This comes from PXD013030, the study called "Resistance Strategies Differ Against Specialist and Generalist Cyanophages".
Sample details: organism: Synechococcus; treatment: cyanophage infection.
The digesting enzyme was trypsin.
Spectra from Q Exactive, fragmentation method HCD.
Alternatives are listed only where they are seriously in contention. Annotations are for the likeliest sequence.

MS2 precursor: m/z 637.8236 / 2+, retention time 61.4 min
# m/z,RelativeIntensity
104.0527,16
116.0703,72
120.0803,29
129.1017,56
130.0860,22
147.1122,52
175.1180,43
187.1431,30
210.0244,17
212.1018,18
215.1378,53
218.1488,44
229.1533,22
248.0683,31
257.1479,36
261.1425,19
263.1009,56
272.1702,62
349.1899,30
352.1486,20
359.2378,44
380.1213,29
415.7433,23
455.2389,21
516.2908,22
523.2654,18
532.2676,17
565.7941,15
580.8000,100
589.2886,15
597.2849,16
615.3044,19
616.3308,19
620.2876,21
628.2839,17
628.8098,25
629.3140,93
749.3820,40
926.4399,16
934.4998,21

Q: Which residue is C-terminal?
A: Lysine, written K.

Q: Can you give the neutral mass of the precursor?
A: Neutral mass: 1273.633 Da; formula: (m/z − 1.00728) × 2.

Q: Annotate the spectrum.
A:
147.1122	y(1) +K
218.1488	y(2) +A
349.1899	y(3) +M
749.3820	y(7)
934.4998	y(8) +K[Carbamidomethyl]
580.8000	y(10)^2 +PE
212.1018	b(2) +NP
129.1017	y(1)-18
130.0860	y(1)-17
523.2654	y(9)-18^2
628.8098	p-18^2
629.3140	p-17^2
104.0527	immonium M

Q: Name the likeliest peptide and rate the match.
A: NPEK[Carbamidomethyl]SEAIMAK
Estimated probability: 0.90

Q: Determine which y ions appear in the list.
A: y1, y2, y3, y7, y8 and y10.

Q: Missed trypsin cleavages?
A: No, none.

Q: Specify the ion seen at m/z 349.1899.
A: Peak at m/z 349.1899, assigned y(3): the last 3 residues (MAK), charge 1+.

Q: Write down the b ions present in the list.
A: b2.